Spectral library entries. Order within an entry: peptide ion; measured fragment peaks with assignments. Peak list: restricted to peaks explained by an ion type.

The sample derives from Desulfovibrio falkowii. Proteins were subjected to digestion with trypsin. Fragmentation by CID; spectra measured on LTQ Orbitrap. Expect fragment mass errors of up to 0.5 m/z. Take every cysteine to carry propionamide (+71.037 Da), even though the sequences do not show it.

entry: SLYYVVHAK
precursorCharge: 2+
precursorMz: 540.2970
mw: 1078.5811
MZ: [173.04, 440.43, 454.27, 496.87, 531.29, 553.39, 716.14, 862.40, 879.33, 880.48]
ab: [158, 598, 161, 199, 94, 330, 506, 96, 999, 228]
ann: ["a2", "y7++", "y4", "y8++", "parent-H2O++", "y5", "y6", "b7", "y7", "y7 13C"]
Match probability: 99%

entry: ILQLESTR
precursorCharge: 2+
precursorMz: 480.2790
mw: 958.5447
MZ: [227.04, 367.17, 423.71, 471.36, 492.30, 605.22, 606.36, 733.42, 734.50]
ab: [274, 620, 106, 478, 345, 889, 74, 999, 99]
ann: ["b2", "y6++", "y7++", "parent-H2O++", "y4", "y5", "y5 13C", "y6", "y6 13C"]
Match probability: 99%

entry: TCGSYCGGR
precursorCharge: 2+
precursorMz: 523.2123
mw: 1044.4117
MZ: [248.01, 275.84, 289.16, 420.00, 472.69, 514.31, 583.05, 626.18, 627.10, 713.41, 770.53, 771.46, 871.41]
ab: [180, 376, 123, 89, 215, 649, 51, 232, 56, 148, 999, 104, 50]
ann: ["a2", "b2", "y3", "b4", "y8++", "parent-H2O++", "b5", "y5", "y5 13C", "y6", "y7", "y7 13C", "b8"]
Match probability: 99%

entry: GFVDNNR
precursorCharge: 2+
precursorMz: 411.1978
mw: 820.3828
MZ: [120.12, 175.09, 176.99, 204.86, 303.82, 309.06, 402.20, 518.29, 617.31, 618.40]
ab: [84, 37, 207, 414, 137, 155, 383, 695, 999, 28]
ann: ["imm(F)", "y1", "a2", "b2", "b3", "y5++", "parent-H2O++", "y4", "y5", "y5 13C"]
Match probability: 99%